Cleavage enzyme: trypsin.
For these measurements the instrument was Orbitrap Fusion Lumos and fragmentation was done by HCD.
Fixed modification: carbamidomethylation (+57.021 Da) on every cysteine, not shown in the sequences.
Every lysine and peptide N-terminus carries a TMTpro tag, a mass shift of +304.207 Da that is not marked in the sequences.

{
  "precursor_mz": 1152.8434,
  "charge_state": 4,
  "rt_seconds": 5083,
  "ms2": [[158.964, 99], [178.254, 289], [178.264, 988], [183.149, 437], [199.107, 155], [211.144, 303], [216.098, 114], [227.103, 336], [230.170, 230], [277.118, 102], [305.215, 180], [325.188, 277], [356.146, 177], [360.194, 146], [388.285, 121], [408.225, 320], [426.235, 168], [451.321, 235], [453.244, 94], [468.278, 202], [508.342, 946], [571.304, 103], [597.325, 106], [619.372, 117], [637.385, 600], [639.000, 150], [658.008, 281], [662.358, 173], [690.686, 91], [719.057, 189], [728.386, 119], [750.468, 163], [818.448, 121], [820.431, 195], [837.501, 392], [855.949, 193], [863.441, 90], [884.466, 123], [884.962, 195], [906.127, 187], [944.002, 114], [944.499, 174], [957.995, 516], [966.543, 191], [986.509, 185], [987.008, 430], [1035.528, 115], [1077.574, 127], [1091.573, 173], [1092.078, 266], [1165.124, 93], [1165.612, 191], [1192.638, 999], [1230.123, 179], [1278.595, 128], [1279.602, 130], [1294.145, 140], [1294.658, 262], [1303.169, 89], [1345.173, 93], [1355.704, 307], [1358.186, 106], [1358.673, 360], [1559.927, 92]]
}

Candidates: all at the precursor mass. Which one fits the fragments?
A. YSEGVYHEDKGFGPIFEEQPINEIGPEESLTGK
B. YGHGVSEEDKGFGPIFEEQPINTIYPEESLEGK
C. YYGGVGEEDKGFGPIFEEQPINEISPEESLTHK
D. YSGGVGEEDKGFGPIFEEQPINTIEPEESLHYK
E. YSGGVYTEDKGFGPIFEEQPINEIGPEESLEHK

Answer: B

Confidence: 0.99
Fragment matches: int PI-CO 183.149, int PE-CO 199.107, int PI 211.144, int NT 216.098, int PE 227.103, int FE 277.118, cleaved tag 305.215, int PIN 325.188, int PEE 356.146, b4++ 360.194, int PINT 426.235, y1+ 451.321, b6++ 453.244, b1+ 468.278, y2+ 508.342, y3-H2O+ 619.372, y3+ 637.385, b12+++ 639.000, b13+++ 658.008, b3+ 662.358, y4+ 750.468, b5+ 818.448, y5+ 837.501, b10++ 855.949, b11++ 884.466, b11++ 13C 884.962, b12++ 957.995, y6+ 966.543, b13++ 986.509, b13++ 13C 987.008, y7-H2O+ 1077.574, b15++ 1091.573, b15++ 13C 1092.078, y8+ 1192.638, b9+ 1278.595, b9+ 13C 1279.602, b18++ 1294.145, b18++ 13C 1294.658, y9+ 1355.704, b19++ 1358.186